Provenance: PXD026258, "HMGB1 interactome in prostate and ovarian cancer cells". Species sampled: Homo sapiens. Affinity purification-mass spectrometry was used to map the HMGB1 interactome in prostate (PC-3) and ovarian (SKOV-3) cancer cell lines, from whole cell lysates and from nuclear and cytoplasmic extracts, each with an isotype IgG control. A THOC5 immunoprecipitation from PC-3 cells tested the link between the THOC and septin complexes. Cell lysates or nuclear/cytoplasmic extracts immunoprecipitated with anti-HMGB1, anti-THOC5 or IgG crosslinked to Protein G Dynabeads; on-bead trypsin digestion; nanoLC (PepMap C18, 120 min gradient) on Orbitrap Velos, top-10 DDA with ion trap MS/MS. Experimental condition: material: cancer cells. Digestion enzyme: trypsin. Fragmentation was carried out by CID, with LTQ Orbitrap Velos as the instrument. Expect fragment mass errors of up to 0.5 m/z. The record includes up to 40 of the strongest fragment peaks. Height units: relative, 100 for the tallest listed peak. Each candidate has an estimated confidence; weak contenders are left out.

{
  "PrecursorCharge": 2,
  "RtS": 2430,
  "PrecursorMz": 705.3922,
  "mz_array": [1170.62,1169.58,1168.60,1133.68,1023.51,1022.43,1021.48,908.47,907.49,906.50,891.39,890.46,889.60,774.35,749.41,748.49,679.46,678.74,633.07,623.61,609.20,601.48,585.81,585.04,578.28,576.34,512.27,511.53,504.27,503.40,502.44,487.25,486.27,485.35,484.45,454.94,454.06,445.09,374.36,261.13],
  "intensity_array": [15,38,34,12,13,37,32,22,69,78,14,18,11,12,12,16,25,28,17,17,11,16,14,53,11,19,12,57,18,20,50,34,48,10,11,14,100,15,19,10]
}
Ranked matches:
#1 QIFN[Deamidated]GTFVKLNK (0.80)
Measured neutral mass: 1408.770 Da
Ions assigned:
| m/z | ion |
|---|---|
| 261.13 | y_2 |
| 374.36 | y_3 |
| 502.44 | y_4 |
| 601.48 | y_5 |
| 748.49 | y_6 |
| 906.50 | y_8 |
| 454.06 | y_8^2+ |
| 1021.48 | y_9 |
| 511.53 | y_9^2+ |
| 1168.60 | y_10 |
| 585.04 | y_10^2+ |
| 484.45 | y_4-18 |
| 889.60 | y_8-17 |
| 486.27 | b_4-18 |
| 890.46 | b_8-18 |
| 503.40 | y_4 M+1 |